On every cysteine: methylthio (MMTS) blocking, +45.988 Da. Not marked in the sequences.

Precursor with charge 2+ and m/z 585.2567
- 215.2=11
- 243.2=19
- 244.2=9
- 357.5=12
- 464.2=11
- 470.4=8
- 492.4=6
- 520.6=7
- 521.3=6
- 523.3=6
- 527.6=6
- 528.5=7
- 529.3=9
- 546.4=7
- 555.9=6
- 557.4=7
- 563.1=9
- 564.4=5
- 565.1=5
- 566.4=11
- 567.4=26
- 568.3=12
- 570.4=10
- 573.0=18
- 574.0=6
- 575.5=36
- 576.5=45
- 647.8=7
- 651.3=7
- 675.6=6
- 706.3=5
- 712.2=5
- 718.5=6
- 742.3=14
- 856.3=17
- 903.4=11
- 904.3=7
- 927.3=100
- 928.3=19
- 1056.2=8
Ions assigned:
y4 464.2
y6 +YD 742.3
y7 +N 856.3
y8 +A 927.3
y9 +E 1056.2
b2 +IE 243.2
b6 706.3
a2 215.2
p-18^2 576.5
y8+i 928.3
Candidates, best first:
  IEANYDMDAK, probability 0.90
Modifications: none; Calculated monoisotopic mass: 1168.5070 Da; Error: -7.0 ppm; Bonds covered: 5 of 9; Source protein: Protein takeout (BEMITA_LOCUS6253, A0A9P0F0X2); Protein's organism: Bemisia tabaci; Neutral mass: 1168.499 Da

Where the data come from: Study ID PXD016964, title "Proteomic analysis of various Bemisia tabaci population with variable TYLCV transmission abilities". The biological material was derived from Bemisia tabaci. Recorded for this sample: material: whole adult insects; medium: cotton seedlings. Enzyme used for proteolysis: trypsin. Which instrument? LTQ Orbitrap Velos. Fragments were measured at unit resolution, so match them within 0.5 m/z.